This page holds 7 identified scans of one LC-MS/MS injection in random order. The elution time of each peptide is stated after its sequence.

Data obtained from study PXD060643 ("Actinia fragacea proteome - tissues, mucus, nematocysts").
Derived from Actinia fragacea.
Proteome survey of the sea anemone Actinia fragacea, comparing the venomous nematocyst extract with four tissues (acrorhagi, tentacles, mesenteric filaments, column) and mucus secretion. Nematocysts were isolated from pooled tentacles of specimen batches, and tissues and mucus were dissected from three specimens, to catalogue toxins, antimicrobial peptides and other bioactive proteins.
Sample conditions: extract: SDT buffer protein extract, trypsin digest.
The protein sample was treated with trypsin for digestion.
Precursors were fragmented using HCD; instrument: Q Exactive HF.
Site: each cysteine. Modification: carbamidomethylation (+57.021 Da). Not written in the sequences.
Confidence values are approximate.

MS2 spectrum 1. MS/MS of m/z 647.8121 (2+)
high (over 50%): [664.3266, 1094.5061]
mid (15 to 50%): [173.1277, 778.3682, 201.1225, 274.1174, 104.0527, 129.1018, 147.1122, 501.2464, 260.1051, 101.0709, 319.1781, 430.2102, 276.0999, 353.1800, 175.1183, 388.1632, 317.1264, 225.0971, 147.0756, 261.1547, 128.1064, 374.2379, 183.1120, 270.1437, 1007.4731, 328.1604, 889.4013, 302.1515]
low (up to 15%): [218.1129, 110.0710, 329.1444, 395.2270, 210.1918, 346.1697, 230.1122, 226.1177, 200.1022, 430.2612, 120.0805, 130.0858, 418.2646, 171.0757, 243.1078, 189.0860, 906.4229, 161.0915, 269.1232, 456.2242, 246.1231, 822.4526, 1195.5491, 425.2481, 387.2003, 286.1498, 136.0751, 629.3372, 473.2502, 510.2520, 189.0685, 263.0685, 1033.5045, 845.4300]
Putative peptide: VTSTQNPGDTFK
Conf.: highly likely
Fragment ions: 101.0709 = imm. Q | 120.0805 = imm. F | 129.1018 = y1-H2O | 130.0858 = y1-NH3 | 147.1122 = y1 | 173.1277 = a2 | 183.1120 = b2-H2O | 201.1225 = b2 | 269.1232 = internal NPG | 270.1437 = b3-H2O | 395.2270 = y3 | 510.2520 = y4 | 664.3266 = y6 | 778.3682 = y7 | 889.4013 = y8-NH3 | 906.4229 = y8 | 1007.4731 = y9 | 1094.5061 = y10 | 1195.5491 = y11
Eluted at 19.2 min

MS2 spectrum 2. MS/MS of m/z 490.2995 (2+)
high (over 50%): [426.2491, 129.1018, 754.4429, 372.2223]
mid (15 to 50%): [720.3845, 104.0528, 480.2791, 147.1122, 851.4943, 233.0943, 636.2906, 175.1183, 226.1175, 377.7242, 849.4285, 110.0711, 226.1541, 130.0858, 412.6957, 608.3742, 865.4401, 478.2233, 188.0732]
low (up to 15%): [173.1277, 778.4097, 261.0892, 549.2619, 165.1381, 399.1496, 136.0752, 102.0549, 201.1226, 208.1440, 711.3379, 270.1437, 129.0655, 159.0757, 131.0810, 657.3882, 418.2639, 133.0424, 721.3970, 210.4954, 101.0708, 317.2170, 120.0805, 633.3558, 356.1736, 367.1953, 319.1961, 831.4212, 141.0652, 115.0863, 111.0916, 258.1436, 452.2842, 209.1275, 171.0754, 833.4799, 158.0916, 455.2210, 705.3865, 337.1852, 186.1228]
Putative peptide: KPPTALPQK
Conf.: almost certain
Fragment ions: 101.0708 = imm. Q | 129.1018 = y1-H2O | 130.0858 = y1-NH3 | 147.1122 = y1 | 208.1440 = b2-H2O | 209.1275 = b2-NH3 | 226.1541 = b2 | 258.1436 = y2-NH3 | 270.1437 = internal PTA | 367.1953 = internal PPTA | 372.2223 = y3 | 377.7242 = y7(2+) | 426.2491 = y8(2+) | 480.2791 = internal PPTAL | 608.3742 = b6 | 657.3882 = y6 | 754.4429 = y7 | 833.4799 = b8 | 851.4943 = y8
Eluted at 9.8 min

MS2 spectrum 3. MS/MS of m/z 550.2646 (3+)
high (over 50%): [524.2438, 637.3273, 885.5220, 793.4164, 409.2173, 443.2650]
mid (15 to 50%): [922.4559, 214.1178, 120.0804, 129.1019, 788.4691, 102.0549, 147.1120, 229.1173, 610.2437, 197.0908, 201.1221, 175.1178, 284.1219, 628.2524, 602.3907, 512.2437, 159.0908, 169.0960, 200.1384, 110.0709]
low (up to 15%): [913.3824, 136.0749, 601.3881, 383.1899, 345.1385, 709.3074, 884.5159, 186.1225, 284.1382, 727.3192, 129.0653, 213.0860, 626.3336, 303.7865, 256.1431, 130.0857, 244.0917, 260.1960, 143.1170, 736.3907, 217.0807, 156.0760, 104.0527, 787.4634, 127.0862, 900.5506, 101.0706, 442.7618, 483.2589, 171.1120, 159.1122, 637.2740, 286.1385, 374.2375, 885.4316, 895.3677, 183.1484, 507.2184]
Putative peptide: AGDTPDAVEGVIDSFR
Conf.: almost certain
Fragment ions: 101.0706 = a2 | 102.0549 = imm. E | 120.0804 = imm. F | 129.0653 = b2 | 143.1170 = internal AV-CO | 171.1120 = internal AV | 175.1178 = y1 | 201.1221 = internal VE-CO | 213.0860 = internal PD | 217.0807 = internal DT | 229.1173 = internal VE | 244.0917 = b3 | 284.1219 = internal PDA | 286.1385 = internal DAV | 345.1385 = b4 | 383.1899 = internal PDAV | 409.2173 = y3 | 507.2184 = y4-NH3 | 524.2438 = y4 | 610.2437 = b7-H2O | 628.2524 = b7 | 637.3273 = y5 | 709.3074 = b8-H2O | 727.3192 = b8 | 736.3907 = y6 | 793.4164 = y7 | 895.3677 = b10-H2O | 913.3824 = b10 | 922.4559 = y8
Eluted at 66.9 min

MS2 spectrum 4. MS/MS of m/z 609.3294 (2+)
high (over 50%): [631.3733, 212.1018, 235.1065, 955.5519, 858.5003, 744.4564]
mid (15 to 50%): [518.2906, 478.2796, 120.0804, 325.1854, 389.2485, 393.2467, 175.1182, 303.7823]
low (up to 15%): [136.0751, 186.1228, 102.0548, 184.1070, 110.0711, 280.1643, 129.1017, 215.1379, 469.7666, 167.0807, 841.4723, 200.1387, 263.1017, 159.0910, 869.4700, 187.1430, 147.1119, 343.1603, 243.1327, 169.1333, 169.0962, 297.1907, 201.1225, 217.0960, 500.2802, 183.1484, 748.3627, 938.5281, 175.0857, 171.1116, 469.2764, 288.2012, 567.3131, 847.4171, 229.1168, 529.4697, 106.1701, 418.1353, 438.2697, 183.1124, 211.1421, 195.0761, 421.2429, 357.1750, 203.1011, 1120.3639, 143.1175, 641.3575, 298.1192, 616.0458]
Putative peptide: DFPNILETLR
Conf.: almost certain
Fragment ions: 102.0548 = imm. E | 120.0804 = imm. F | 175.1182 = y1 | 184.1070 = internal PN-CO | 187.1430 = internal TL-CO | 212.1018 = internal PN | 215.1379 = internal TL | 235.1065 = a2 | 243.1327 = internal LE | 263.1017 = b2 | 288.2012 = y2 | 325.1854 = internal PNI | 389.2485 = y3 | 421.2429 = y7-NH3(2+) | 438.2697 = internal PNIL | 469.2764 = y8-H2O(2+) | 469.7666 = y8-NH3(2+) | 478.2796 = y8(2+) | 500.2802 = y4-H2O | 518.2906 = y4 | 567.3131 = internal PNILE | 631.3733 = y5 | 744.4564 = y6 | 841.4723 = y7-NH3 | 858.5003 = y7 | 938.5281 = y8-NH3 | 955.5519 = y8
Eluted at 74.1 min

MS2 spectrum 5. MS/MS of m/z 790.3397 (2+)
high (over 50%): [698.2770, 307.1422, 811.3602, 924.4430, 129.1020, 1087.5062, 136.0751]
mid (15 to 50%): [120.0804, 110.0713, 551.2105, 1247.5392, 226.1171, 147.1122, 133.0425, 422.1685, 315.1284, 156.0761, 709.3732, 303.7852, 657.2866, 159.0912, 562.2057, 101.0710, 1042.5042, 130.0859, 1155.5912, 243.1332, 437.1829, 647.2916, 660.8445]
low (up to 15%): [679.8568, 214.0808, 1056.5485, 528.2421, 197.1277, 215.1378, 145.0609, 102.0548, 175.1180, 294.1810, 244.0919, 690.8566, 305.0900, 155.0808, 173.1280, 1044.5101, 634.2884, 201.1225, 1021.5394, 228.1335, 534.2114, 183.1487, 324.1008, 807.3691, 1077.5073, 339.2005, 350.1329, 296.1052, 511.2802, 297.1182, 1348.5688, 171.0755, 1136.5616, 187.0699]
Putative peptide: GSSTCYLIFEDCK
Conf.: almost certain
Fragment ions: 102.0548 = imm. E | 120.0804 = imm. F | 129.1020 = y1-H2O | 130.0859 = y1-NH3 | 133.0425 = imm. C(cam) | 136.0751 = imm. Y | 145.0609 = b2 | 147.1122 = y1 | 214.0808 = b3-H2O | 296.1052 = internal CY-CO | 307.1422 = y2 | 315.1284 = b4-H2O | 324.1008 = internal CY | 422.1685 = y3 | 437.1829 = internal CYL | 551.2105 = y4 | 698.2770 = y5 | 811.3602 = y6 | 924.4430 = y7 | 1087.5062 = y8 | 1247.5392 = y9
Eluted at 50.1 min

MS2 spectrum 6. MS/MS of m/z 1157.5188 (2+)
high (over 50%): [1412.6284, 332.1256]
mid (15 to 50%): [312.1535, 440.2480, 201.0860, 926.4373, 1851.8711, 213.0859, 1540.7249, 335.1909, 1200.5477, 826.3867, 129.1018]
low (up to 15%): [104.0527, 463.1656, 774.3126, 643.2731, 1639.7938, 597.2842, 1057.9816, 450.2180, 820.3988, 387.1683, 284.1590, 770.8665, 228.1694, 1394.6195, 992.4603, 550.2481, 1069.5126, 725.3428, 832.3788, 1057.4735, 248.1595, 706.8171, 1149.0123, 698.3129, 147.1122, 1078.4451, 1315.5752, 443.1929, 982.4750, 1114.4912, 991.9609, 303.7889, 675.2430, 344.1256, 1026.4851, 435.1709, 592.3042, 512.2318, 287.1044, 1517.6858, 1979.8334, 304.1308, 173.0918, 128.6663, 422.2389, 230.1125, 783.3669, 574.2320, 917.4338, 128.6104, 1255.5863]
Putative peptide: AEMMPDVKPDMSGVTQFDSTK
Conf.: almost certain
Fragment ions: 104.0527 = imm. M | 129.1018 = y1-H2O | 147.1122 = y1 | 173.0918 = a2 | 201.0860 = b2 | 213.0859 = internal PD | 228.1694 = internal VK | 230.1125 = internal TQ | 248.1595 = y2 | 304.1308 = a3 | 312.1535 = internal PDV | 332.1256 = b3 | 335.1909 = y3 | 344.1256 = internal MPD | 435.1709 = a4 | 440.2480 = internal PDVK | 443.1929 = internal MPDV | 450.2180 = y4 | 463.1656 = b4 | 597.2842 = y5 | 675.2430 = b6 | 706.8171 = y13(2+) | 725.3428 = y6 | 770.8665 = y14(2+) | 774.3126 = b7 | 820.3988 = y15(2+) | 826.3867 = y7 | 917.4338 = y17-H2O(2+) | 926.4373 = y17(2+) | 982.4750 = y9 | 991.9609 = y18(2+) | 992.4603 = y18(2+) 13C | 1057.4735 = y19(2+) | 1057.9816 = y19(2+) 13C | 1069.5126 = y10 | 1114.4912 = b10 | 1149.0123 = parent-NH3(2+) | 1200.5477 = y11 | 1315.5752 = y12 | 1394.6195 = y13-H2O | 1412.6284 = y13 | 1540.7249 = y14 | 1639.7938 = y15 | 1851.8711 = y17 | 1979.8334 = b18
Eluted at 52.0 min

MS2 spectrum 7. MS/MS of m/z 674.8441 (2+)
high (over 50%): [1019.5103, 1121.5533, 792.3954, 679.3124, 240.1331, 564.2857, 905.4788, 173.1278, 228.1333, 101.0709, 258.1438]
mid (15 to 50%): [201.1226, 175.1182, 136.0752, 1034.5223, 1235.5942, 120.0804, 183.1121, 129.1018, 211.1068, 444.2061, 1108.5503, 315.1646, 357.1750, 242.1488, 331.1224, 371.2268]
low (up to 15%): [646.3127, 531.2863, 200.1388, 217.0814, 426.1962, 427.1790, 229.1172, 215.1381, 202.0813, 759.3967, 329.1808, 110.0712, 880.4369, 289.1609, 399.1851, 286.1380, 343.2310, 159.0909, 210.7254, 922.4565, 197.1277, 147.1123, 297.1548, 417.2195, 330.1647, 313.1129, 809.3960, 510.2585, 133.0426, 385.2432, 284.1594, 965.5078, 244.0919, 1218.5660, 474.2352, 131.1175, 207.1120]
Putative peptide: INSELLDFQNR
Conf.: almost certain
Fragment ions: 101.0709 = imm. Q | 120.0804 = imm. F | 175.1182 = y1 | 200.1388 = a2 | 201.1226 = internal LD-CO | 202.0813 = internal NS | 211.1068 = b2-NH3 | 217.0814 = internal SE | 228.1333 = b2 | 229.1172 = internal LD | 289.1609 = y2 | 297.1548 = b3-H2O | 313.1129 = internal NSE-H2O | 315.1646 = b3 | 330.1647 = internal SEL | 331.1224 = internal NSE | 417.2195 = y3 | 426.1962 = b4-H2O | 427.1790 = b4-NH3 | 444.2061 = b4 | 564.2857 = y4 | 679.3124 = y5 | 792.3954 = y6 | 905.4788 = y7 | 1034.5223 = y8 | 1121.5533 = y9 | 1218.5660 = y10-NH3 | 1235.5942 = y10
Eluted at 47.8 min